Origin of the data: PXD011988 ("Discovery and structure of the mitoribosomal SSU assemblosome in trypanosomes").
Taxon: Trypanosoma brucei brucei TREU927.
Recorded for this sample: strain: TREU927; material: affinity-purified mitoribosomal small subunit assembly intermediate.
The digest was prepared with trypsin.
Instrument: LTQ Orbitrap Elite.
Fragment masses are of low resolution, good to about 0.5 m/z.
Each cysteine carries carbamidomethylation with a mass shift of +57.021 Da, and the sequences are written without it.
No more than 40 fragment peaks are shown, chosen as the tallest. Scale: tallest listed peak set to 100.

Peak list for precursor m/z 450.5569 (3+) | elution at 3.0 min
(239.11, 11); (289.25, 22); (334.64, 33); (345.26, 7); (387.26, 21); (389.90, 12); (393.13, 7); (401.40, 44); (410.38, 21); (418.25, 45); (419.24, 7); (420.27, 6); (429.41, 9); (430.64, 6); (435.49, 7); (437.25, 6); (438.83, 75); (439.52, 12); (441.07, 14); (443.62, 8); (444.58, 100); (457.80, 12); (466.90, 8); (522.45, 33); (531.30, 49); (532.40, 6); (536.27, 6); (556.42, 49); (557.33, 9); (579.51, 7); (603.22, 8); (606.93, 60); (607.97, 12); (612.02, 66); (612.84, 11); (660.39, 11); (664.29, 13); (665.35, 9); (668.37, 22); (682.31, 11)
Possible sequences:
* HTSEVQHLENR 99%
Calculated mass: 1348.6484 Da
Precursor error: +0.4 ppm
Explained intensity: 60%
Backbone bonds with an ion: 6 of 10
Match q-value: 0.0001
From protein: Uncharacterized protein (Tb10.6k15.1920, Q38AB0)
Location: 51-61
Species: Trypanosoma brucei
Measured neutral mass: 1348.649 Da
Order not fixed by the main ion series: S3-Q6, N10-R11
Peak labels: y2 (289.25) | y3 (418.25) | y4 (531.30) | y5 (668.37) | y5(2+) (334.64) | y9(2+) (556.42) | y10(2+) (606.93) | b2 (239.11) | b6 (682.31) | b7(2+) (410.38) | b8(2+) (466.90) | y6-H2O(2+) (389.90) | b4-H2O (437.25) | b5-H2O (536.27) | b6-H2O (664.29) | b8-H2O(2+) (457.80) | b9-H2O(2+) (522.45) | parent-H2O(3+) (444.58) | y3 13C (419.24) | y4 13C (532.40)